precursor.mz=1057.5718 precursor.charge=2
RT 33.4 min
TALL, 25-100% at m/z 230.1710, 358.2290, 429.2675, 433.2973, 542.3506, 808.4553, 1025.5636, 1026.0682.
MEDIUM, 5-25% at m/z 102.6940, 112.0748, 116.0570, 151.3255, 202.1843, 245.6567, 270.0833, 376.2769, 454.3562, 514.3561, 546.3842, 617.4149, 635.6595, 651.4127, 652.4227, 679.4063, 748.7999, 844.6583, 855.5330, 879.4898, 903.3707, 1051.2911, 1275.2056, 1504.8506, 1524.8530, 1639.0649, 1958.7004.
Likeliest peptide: [+229.1629]-QALHEAVEM[+15.9949]DQAIGK[+229.1629]
Match probability: 99%
Alternative assignments: none close
PTMs: a TMT 6/10/11-plex tag on the N-terminus, oxidation on M9 and a TMT 6/10/11-plex tag on K15; Elemental formula: C85[13C]8H154N22[15N]2O29S; Theoretical neutral mass: 2113.1243 Da; Mass error: +2.2 ppm; Explained intensity: 60%; Cleavages seen: 10 of 14; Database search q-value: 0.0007; Precursor neutral mass: 2113.129 Da; Order not shown by the fragments: V7-Q11
Fragment ions:
376.28 → y1
433.30 → y2
546.38 → y3
617.41 → y4
358.23 → b1
429.27 → b2
542.35 → b3
679.41 → b4
808.46 → b5
879.49 → b6
514.36 → a3
651.41 → a4
230.17 → intact tag

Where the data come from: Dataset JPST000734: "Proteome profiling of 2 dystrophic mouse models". The sample was sourced from Mus musculus. Sample conditions: strain: C57BL/6 background; material: tibialis anterior muscle; health: mixed: healthy and Duchenne muscular dystrophy models; time: 16 weeks of age; multiplexed genotypes: wild type, mdx, mdx52 (3 mice each); fraction: IEF fraction 63. The proteins were cleaved with trypsin. Acquired on Q Exactive with HCD.